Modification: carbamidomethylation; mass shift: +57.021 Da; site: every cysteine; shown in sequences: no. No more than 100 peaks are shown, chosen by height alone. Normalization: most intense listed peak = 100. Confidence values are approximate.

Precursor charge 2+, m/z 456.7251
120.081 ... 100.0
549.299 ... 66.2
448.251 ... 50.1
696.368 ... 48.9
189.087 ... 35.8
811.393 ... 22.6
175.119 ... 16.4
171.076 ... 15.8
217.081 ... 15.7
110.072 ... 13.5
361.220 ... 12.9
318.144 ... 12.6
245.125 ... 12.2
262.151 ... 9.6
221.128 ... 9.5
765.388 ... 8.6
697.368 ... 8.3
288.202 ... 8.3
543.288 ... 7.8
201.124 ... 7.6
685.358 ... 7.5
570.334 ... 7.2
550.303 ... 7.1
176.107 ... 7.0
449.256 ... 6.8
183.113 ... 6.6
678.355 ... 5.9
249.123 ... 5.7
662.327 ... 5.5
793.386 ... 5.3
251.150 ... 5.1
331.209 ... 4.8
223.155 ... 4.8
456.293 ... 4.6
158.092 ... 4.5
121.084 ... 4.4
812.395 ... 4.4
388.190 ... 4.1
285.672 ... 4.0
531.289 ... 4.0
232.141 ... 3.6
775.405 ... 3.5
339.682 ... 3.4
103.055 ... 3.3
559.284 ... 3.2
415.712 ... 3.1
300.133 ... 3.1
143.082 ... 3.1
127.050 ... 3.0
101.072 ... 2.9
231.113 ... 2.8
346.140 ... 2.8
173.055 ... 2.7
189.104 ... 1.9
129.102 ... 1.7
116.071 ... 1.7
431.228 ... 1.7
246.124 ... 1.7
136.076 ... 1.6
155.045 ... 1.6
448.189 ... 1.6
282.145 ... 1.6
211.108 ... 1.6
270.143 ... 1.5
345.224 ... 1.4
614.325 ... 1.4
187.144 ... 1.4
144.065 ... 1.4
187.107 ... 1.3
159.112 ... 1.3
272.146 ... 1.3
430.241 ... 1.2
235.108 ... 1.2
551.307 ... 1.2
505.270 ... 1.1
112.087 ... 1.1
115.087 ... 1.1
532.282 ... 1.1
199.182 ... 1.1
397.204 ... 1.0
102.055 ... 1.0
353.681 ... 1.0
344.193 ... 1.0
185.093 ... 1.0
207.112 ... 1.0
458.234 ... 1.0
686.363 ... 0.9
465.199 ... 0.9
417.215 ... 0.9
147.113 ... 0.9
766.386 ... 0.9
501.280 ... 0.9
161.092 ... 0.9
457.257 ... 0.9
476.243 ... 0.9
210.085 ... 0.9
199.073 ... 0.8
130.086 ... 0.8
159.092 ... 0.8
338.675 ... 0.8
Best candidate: TS(fo)FTSVSR (highly likely, 90%)
Mods: formylation on S2
Theoretical neutral mass: 911.4349 Da
Precursor mass error: +0.9 ppm
Matched intensity: 69%
Bonds covered: 7 of 7
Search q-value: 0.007
Stretches of unproven order: none
Annotation: 112.087 immonium R-NH3 | 120.081 immonium F | 121.084 immonium F+i | 158.092 y1-NH3 | 159.112 internal SV-CO | 175.119 y1 | 187.107 internal SV | 189.087 a2 | 199.073 b2-H2O | 217.081 b2 | 221.128 internal FT-CO | 231.113 internal FT-H2O | 245.125 y2-NH3 | 249.123 internal FT | 262.151 y2 | 339.682 y6-H2O^2 | 344.193 y3-NH3 | 346.140 b3-H2O | 361.220 y3 | 430.241 y4-H2O | 431.228 y4-NH3 | 448.251 y4 | 449.256 y4+i | 465.199 b4 | 531.289 y5-H2O | 549.299 y5 | 550.303 y5+i | 551.307 y5+2i | 678.355 y6-H2O | 696.368 y6 | 697.368 y6+i | 793.386 y7-H2O | 811.393 y7 | 812.395 y7+i

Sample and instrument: Organism: Homo sapiens. Frozen tumor tissue digested with trypsin; label-free nanoLC-MS/MS on Ultimate 3000 RSLC with EASY-Spray C18 50 cm column coupled to Q Exactive Plus, data-dependent top-15 HCD acquisition. Sample details: material: tumor tissue; clinical group: adamantinomatous craniopharyngioma. Proteins were proteolysed with trypsin. Fragmentation: HCD; instrument: Q Exactive Plus.